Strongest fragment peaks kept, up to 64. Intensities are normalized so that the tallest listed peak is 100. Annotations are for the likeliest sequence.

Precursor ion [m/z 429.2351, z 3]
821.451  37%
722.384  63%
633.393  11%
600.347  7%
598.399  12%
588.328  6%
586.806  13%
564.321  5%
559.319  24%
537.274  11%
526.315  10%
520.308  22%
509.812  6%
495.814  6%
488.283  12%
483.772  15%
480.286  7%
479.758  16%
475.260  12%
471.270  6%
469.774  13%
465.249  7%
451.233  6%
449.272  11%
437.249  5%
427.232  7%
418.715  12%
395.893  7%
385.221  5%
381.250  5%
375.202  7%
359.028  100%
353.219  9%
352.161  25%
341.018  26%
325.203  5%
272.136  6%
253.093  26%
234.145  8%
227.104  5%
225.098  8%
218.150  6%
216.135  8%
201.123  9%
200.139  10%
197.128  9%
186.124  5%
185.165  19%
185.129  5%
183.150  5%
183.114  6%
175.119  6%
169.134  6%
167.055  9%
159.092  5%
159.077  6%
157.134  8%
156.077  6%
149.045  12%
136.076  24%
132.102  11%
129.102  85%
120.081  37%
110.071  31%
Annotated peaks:
375.20: y3
488.28: y4
559.32: y5
722.38: y6
821.45: y7
479.76: y8++
537.27: y9++
586.81: y10++
465.25: b4
564.32: b5
185.17: a2
437.25: a4
352.16: VDH internal
451.23: VDHV internal
110.07: imm. H
136.08: imm. Y
Leading candidate: LVDHVYAIREA (0.99)
Elemental formula: C58H92N16O17; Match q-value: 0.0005; Precursor neutral mass: 1284.683 Da; Residues whose order the peaks leave open: R9-A11

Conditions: Species in the dataset: Escherichia coli and Homo sapiens. Sample conditions: strain: A549; material: cells. Enzyme field: none; sample not digested. Spectra from Orbitrap Exploris 480, fragmentation method HCD.